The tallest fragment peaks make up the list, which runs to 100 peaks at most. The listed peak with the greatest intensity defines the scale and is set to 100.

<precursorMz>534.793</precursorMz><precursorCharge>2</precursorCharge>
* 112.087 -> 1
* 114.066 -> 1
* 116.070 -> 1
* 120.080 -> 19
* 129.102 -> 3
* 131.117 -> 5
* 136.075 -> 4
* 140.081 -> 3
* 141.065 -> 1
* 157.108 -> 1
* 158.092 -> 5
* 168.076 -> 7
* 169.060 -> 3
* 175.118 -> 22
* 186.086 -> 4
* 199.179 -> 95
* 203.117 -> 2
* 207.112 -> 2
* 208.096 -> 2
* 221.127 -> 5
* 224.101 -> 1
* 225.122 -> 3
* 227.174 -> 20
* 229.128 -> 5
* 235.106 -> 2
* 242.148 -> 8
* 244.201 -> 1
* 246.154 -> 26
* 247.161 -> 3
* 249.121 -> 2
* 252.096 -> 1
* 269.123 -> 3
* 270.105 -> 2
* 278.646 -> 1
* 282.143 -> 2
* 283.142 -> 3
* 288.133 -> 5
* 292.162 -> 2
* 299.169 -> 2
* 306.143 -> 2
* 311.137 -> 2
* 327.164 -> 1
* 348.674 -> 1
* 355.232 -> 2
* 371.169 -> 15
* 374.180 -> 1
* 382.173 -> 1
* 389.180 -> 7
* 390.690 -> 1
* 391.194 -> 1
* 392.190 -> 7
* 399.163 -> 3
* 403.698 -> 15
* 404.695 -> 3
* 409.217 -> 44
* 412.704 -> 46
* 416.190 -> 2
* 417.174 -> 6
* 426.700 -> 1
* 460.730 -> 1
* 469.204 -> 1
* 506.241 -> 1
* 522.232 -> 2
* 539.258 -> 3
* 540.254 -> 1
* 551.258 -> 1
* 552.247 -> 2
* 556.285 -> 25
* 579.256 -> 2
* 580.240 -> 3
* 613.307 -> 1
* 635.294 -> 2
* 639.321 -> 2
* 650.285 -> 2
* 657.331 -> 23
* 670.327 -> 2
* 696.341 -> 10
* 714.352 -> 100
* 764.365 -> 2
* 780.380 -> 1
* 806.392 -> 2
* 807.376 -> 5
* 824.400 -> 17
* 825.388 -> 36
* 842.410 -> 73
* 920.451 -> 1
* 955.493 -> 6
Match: LLQGTFYAR (high, 99%)
Bonds covered: 8 of 8
From protein: UBX domain-containing protein 6 (UBXN6, Q9BZV1)
Residues: 348-356
Assignments: 112.09 (immonium R-NH3), 120.08 (immonium F), 136.08 (immonium Y), 157.11 (y1-H2O), 158.09 (y1-NH3), 175.12 (y1), 186.09 (int QG), 199.18 (a2), 207.11 (int YA-CO), 221.13 (int TF-CO), 227.17 (b2), 229.13 (y2-NH3), 235.11 (int YA), 242.15 (int LQ), 246.15 (y2), 249.12 (int TF), 278.65 (y4^2), 283.14 (int FY-CO), 288.13 (int GTF-H2O), 299.17 (int LQG), 306.14 (int GTF), 311.14 (int FY), 348.67 (y6-H2O^2), 355.23 (b3), 382.17 (int FYA), 392.19 (y3-NH3), 409.22 (y3), 412.70 (y7-H2O^2), 469.20 (int GTFY), 539.26 (y4-NH3), 556.29 (y4), 639.32 (y5-H2O), 657.33 (y5), 696.34 (y6-H2O), 714.35 (y6), 824.40 (y7-H2O), 825.39 (y7-NH3), 842.41 (y7), 955.49 (y8)

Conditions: Material from Homo sapiens was analysed. Fragmentation method: HCD.